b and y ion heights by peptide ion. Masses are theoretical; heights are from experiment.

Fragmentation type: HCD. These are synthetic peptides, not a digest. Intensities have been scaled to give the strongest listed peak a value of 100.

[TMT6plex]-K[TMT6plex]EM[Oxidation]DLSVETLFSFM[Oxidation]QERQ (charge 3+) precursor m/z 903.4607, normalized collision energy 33
147.076 17 (y1);
294.218 3 (b1++);
303.178 21 (y2);
358.739 21 (b2++);
489.770 93 (b4++);
544.745 4 (y8++);
546.312 29 (b5++);
560.279 19 (y4);
587.428 9 (b1);
589.828 68 (b6++);
639.362 54 (b7++);
703.884 100 (b8++);
707.314 12 (y5);
754.408 95 (b9++);
810.950 64 (b10++);
854.383 20 (y6);
884.484 37 (b11++);
928.000 12 (b12++);
941.415 51 (y7);
978.533 9 (b4);
1088.483 60 (y8);
1091.617 5 (b5);
1201.567 18 (y9);
1302.615 20 (y10);
1431.657 12 (y11);
1530.726 4 (y12)

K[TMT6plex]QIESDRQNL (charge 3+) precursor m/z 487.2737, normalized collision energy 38
132.102 5 (y1);
243.666 5 (b2++);
486.324 100 (b2);
487.749 3 (y8++);
530.305 10 (y4);
543.809 5 (b7++);
599.408 11 (b3);
607.838 3 (b8++);
645.331 6 (y5);
664.860 7 (b9++);
732.363 51 (y6);
861.406 42 (y7);
974.490 13 (y8)

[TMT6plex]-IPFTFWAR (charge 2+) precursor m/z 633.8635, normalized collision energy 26
175.119 10 (y1);
343.254 79 (b1);
462.740 2 (y7++);
688.423 3 (b4);
835.492 9 (b5);
924.473 100 (y7);
1021.571 5 (b6);
1092.608 6 (b7)

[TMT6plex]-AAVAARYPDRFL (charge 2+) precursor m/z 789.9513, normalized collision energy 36
132.102 3 (y1);
279.170 4 (y2);
301.207 31 (b1);
372.244 31 (b2);
385.248 9 (b6++);
435.271 100 (y3);
466.779 3 (b7++);
471.313 26 (b3);
542.350 20 (b4);
572.819 50 (b9++);
613.387 13 (b5);
647.351 15 (y5);
650.870 51 (b10++);
724.404 66 (b11++);
810.414 17 (y6);
1144.631 53 (b9)

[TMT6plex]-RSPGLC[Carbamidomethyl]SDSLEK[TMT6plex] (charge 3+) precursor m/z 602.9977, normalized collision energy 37
193.639 4 (b1++);
237.155 5 (b2++);
309.705 1 (y3++);
314.192 6 (b4++);
370.734 6 (b5++);
376.276 38 (y1);
386.271 6 (b1);
450.750 14 (b6++);
473.303 4 (b2);
494.266 7 (b7++);
505.318 58 (y2);
534.266 1 (y7++);
551.779 100 (b8++);
595.295 27 (b9++);
618.402 23 (y3);
627.378 4 (b4);
651.837 10 (b10++);
667.845 4 (y10++);
705.434 45 (y4);
716.359 13 (b11++);
740.462 6 (b5);
820.461 14 (y5);
900.492 1 (b6);
907.493 17 (y6);
987.524 1 (b7);
1067.524 5 (y7);
1102.551 9 (b8);
1180.608 1 (y8);
1189.583 3 (b9);
1302.667 2 (b10);
1334.682 3 (y10);
1431.710 2 (b11)

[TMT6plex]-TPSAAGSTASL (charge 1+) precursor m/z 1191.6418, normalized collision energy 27
331.218 50 (b1);
515.303 14 (b3);
586.340 31 (b4);
606.309 3 (y7);
657.377 46 (b5);
714.398 17 (b6);
801.430 27 (b7);
861.431 100 (y10);
902.478 31 (b8);
973.515 56 (b9);
1060.547 38 (b10)

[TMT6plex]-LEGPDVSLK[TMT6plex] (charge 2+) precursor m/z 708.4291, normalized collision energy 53
343.254 100 (b1);
376.276 54 (y1);
472.297 67 (b2);
489.360 14 (y2);
529.318 23 (b3);
576.392 16 (y3);
626.371 2 (b4);
675.460 8 (y4);
741.398 51 (b5);
840.466 2 (b6);
927.498 1 (b7)